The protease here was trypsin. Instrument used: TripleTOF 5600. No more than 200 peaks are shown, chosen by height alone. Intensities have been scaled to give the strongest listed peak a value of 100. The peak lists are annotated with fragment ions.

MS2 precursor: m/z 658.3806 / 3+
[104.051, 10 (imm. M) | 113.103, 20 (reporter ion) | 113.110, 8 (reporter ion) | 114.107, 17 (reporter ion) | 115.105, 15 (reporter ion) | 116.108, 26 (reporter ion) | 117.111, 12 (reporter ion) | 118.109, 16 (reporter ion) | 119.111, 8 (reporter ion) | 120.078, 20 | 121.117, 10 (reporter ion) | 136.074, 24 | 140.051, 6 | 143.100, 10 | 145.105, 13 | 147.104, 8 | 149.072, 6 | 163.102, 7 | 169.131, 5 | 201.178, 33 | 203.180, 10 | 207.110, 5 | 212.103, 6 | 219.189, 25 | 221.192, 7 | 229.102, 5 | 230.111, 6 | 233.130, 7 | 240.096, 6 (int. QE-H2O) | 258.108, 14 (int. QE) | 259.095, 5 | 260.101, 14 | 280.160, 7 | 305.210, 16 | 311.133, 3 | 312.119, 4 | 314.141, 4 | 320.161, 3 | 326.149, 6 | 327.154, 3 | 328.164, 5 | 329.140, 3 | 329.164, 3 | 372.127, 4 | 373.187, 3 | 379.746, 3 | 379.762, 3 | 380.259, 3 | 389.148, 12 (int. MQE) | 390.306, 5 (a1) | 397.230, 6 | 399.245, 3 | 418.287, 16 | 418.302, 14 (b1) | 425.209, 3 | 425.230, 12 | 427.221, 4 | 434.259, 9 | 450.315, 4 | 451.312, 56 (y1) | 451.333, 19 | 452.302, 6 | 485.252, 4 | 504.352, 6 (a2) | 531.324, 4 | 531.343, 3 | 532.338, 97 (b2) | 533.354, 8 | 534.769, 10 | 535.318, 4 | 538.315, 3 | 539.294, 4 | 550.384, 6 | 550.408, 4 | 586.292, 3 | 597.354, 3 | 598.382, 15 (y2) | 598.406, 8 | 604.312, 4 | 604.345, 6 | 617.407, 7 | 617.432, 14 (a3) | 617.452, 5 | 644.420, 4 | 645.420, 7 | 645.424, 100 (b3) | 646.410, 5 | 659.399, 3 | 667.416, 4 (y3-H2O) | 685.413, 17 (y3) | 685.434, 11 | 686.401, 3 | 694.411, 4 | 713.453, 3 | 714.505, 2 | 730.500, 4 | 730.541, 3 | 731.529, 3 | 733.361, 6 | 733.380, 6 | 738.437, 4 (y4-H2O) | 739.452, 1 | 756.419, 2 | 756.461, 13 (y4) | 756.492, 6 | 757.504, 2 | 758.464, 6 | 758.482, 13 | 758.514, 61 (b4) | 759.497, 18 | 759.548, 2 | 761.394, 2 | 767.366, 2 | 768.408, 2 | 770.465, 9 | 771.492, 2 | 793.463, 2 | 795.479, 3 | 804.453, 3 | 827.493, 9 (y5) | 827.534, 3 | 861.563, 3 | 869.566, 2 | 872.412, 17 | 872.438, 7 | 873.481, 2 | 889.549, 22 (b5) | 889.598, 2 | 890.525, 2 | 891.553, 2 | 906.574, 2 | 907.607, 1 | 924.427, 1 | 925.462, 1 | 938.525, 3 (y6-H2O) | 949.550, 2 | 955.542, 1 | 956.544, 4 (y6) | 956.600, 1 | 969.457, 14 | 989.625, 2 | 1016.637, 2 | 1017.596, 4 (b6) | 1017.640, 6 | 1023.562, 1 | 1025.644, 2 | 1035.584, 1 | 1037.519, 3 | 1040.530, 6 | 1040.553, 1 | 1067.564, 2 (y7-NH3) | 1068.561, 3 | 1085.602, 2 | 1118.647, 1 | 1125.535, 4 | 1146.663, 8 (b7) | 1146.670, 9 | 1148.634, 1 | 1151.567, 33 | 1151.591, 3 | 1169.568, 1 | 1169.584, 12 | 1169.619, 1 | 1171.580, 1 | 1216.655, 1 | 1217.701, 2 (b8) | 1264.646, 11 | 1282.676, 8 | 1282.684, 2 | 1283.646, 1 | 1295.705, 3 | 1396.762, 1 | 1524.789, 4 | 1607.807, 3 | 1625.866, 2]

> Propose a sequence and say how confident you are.
(+304.21)-LNIIMQEAASFK(+304.21) - 99%